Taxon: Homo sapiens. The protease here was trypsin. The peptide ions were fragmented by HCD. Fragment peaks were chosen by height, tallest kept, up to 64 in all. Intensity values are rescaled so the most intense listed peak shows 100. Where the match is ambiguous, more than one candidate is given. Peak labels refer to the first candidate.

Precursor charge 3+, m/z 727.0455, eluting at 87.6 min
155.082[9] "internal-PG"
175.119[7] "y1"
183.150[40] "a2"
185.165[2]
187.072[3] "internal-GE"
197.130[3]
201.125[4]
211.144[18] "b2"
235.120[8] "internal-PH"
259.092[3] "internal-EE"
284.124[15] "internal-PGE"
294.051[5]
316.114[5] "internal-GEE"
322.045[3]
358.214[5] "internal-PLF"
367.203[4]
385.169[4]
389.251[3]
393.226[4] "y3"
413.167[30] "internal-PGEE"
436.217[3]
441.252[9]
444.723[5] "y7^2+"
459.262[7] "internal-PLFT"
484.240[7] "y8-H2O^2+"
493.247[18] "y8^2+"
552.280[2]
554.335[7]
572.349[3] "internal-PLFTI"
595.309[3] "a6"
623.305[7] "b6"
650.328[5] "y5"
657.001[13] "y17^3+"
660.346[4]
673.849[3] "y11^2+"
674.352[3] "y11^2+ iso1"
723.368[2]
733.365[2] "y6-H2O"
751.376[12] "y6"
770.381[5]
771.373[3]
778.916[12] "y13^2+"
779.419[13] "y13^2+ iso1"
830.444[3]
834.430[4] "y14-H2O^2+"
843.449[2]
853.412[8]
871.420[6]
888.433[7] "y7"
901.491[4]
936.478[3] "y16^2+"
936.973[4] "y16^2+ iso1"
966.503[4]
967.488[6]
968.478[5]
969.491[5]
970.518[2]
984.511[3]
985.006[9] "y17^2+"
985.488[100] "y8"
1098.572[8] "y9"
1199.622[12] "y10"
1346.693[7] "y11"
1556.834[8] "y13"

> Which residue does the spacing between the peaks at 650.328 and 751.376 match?
Observed 101.048, residue mass 101.048, matched to threonine (T).

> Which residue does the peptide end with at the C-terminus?
R, that is, arginine.

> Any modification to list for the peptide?
No modification to report.

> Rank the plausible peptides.
PLPGEEPLFTIPHTQEAFR - 99%